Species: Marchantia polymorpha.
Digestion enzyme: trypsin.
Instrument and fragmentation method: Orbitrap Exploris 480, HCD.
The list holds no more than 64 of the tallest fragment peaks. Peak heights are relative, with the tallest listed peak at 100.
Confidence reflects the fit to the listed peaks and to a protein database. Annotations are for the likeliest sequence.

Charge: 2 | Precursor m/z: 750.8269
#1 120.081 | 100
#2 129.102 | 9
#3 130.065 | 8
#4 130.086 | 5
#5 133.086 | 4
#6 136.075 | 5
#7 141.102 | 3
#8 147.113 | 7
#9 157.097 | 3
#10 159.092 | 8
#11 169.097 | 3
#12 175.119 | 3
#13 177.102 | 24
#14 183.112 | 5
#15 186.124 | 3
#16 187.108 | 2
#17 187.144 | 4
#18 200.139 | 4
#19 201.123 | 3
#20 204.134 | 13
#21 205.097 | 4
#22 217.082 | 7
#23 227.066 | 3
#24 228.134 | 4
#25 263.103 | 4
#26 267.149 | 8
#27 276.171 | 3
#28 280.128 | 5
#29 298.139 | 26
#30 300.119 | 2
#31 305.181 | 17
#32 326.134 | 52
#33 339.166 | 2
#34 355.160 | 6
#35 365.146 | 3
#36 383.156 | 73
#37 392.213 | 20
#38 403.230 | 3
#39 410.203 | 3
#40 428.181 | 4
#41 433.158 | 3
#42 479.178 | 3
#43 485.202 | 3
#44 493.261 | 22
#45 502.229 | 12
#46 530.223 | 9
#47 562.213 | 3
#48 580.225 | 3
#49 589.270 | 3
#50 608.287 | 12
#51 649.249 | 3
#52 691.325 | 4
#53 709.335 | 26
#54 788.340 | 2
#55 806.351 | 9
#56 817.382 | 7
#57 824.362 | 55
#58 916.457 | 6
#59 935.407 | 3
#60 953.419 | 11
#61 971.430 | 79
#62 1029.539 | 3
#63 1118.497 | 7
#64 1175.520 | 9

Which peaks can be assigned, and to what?
y1: 147.113
y2: 204.134
y3: 305.181
y4: 392.213
y5: 493.261
y6: 608.287
y7: 709.335
y8: 824.362
y9: 971.430
y10: 1118.497
y11: 1175.520
b2: 227.066
b3: 326.134
b4: 383.156
b5: 530.223
y1-H2O: 129.102
y1-NH3: 130.086
y2-H2O: 186.124
y2-NH3: 187.108
y7-H2O: 691.325
y8-H2O: 806.351
y9-H2O: 953.419
b4-H2O: 365.146
a3: 298.139
a4: 355.160
a5: 502.229
int VG: 157.097
int GF-CO: 177.102
int GF: 205.097
int DT: 217.082
int FD: 263.103
int DTDT: 433.158
int FDTD: 479.178
immonium F: 120.081

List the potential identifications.
* [Gln->pyro-Glu]-QDVGFFDTDTSTGK	99%

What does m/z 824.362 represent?
The signal at m/z 824.362 is annotated y8: the last 8 residues (DTDTSTGK), charge 1+.

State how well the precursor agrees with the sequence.
Theory gives m/z 750.8281; the error is then -1.6 ppm.